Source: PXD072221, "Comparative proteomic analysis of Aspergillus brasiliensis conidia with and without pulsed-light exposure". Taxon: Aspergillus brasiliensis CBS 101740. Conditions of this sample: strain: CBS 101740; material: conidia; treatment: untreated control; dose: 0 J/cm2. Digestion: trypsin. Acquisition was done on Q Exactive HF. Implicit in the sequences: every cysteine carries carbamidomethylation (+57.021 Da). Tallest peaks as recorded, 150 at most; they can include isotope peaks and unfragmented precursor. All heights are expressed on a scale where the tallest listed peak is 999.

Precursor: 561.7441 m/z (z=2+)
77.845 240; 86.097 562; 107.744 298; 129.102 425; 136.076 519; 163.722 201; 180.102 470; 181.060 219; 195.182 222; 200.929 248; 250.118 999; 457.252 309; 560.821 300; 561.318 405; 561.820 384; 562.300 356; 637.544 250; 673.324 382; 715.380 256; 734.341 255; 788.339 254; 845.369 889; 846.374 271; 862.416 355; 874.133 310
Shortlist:
1. NYGDSEGQPR, probable
Elemental formula: C45H67N15O19
Theoretical neutral mass: 1121.4738 Da
Explained intensity: 39%
Cleavages seen: 4 of 9
Assigned peaks: 457.252 y4, 673.324 y6, 788.339 y7, 845.369 y8, 250.118 a2, 136.076 imm(Y), 846.374 y8 M+1